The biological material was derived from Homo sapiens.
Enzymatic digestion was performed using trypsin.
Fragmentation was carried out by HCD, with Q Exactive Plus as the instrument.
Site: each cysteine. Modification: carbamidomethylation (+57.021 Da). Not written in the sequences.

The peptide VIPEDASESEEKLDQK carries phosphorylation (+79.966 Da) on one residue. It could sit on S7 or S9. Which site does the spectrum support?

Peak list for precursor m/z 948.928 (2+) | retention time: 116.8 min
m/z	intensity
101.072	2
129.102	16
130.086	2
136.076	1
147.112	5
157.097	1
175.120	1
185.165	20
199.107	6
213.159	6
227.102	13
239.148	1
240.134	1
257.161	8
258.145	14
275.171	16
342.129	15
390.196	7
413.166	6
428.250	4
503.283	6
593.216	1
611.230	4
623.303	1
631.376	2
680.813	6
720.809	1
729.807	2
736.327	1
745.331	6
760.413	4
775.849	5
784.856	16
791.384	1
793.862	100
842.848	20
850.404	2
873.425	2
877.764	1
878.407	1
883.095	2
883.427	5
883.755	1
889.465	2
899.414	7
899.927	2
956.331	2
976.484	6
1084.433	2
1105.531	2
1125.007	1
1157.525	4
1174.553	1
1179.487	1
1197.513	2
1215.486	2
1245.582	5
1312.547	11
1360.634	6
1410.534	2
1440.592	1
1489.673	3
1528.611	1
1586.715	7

The answer is S7, corresponding to VIPEDAS(ph)ESEEKLDQK. S7, not S9, is consistent with y8 at 976.484 and y9 at 1105.531.

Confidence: 0.99
Ion assignments: imm Q at 101.072, y1-H2O at 129.102, y1-NH3 at 130.086, y1 at 147.112, a2 at 185.165, internal PE-CO at 199.107, b2 at 213.159, internal PE at 227.102, y2-H2O at 257.161, y2-NH3 at 258.145, y2 at 275.171, internal PED at 342.129, y3 at 390.196, internal PEDA at 413.166, y4 at 503.283, y11-H3PO4²⁺ at 623.303, y5 at 631.376, y12-H3PO4²⁺ at 680.813, y12-H2O²⁺ at 720.809, y12²⁺ at 729.807, b13-H2O²⁺ at 745.331, y6 at 760.413, y14-H3PO4²⁺ at 793.862, y14²⁺ at 842.848, y15-H3PO4²⁺ at 850.404, y7 at 889.465, parent-H3PO4²⁺ at 899.927, y8 at 976.484, y9 at 1105.531, y10-H3PO4 at 1174.553, y11-H3PO4 at 1245.582, y12-H3PO4 at 1360.634, y12-H2O at 1440.592, y14-H3PO4 at 1586.715